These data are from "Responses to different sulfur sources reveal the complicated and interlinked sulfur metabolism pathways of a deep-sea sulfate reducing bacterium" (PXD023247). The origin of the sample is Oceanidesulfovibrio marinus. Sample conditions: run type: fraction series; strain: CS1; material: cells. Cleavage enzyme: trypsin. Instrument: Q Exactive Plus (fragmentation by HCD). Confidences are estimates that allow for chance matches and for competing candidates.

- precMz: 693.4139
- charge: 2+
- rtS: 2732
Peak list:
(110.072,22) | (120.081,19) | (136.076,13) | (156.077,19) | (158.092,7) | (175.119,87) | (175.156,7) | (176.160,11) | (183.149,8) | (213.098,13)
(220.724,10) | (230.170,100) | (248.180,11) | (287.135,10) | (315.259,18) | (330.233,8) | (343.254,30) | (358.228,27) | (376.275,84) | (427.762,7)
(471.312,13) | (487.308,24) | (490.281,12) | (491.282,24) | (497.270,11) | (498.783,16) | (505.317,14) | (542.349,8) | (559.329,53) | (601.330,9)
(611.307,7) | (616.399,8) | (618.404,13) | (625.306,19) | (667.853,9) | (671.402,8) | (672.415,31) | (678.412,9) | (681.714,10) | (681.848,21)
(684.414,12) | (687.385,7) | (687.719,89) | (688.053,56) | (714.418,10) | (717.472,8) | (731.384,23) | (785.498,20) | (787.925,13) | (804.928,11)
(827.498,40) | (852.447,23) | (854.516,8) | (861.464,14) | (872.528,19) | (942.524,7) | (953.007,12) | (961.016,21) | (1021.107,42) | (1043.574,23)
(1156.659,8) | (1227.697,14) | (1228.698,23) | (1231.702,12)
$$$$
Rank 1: [+229.1629]-LTDIISPIER
Conf.: very strong
Other contenders: -
Modifications: a TMT 6/10/11-plex tag on the N-terminus
Elemental formula: C59[13C]4H109N14[15N]O19
Error: +0.3 ppm
Intensity explained: 37%
Bonds covered: 7 of 9
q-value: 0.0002
Protein match: Flagellar motor switch protein FliN (fliN, A0A6P1ZJV5)
Species: Oceanidesulfovibrio marinus
Measured neutral mass: 1384.813 Da
Order taken from the database: P7-E9
Peak annotations:
- y1, 175.12
- y5, 601.33
- y6, 714.42
- y7, 827.50
- y8, 942.52
- y9, 1043.57
- b1, 343.25
- b3, 559.33
- b4, 672.42
- b5, 785.50
- b6, 872.53
- y1-NH3, 158.09
- y2-NH3, 287.14
- y4-NH3, 497.27
- b6-H2O, 854.52
- a1, 315.26
- precursor-H2O 2+, 684.41
- whole tag, 230.17